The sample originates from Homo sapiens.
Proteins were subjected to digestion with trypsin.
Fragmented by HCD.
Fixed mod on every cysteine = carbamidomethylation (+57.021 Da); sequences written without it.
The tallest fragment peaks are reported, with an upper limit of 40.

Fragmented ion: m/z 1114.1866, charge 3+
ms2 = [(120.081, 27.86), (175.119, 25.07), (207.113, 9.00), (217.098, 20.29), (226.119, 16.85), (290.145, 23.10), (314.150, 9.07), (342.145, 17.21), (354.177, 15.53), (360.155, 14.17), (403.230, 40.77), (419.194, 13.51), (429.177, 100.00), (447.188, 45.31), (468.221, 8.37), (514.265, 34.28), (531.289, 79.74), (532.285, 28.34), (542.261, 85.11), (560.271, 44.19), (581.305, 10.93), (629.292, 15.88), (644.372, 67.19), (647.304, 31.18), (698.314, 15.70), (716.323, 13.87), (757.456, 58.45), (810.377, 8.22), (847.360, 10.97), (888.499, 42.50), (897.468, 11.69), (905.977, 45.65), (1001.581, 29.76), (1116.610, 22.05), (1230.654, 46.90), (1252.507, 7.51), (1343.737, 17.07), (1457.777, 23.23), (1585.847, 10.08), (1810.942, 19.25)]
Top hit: [Gln->pyro-Glu]-QTFSISSMSENGYDPQQNLNDLMLLQLDR (high, 99%)
PTMs: cyclisation to pyroglutamate on the N-terminus | Elemental formula: C142H222N38O51S2 | Error: -0.2 ppm | From protein: Azurocidin (AZU1, P20160) | Species: Homo sapiens
What each peak is:
429.18	b(4)-18
542.26	b(5)-18
531.29	y(4)
644.37	y(5)
757.46	y(6)
1230.65	y(10)
905.98	y(15)^2+
447.19	b(4)
560.27	b(5)
888.50	y(7)
403.23	y(3)
514.27	y(4)-17
647.30	b(6)
1001.58	y(8)
120.08	immonium F
175.12	y(1)
1457.78	y(12)
290.15	y(2)
1116.61	y(9)
1810.94	y(15)
342.15	b(3)-18
1343.74	y(11)
226.12	int PQ
629.29	b(6)-18
354.18	int PQQ
360.16	b(3)
716.32	b(7)-18
419.19	a(4)
897.47	y(15)-17^2+
847.36	b(8)-18
581.31	int PQQNL
1585.85	y(13)
468.22	int PQQN
1252.51	b(12)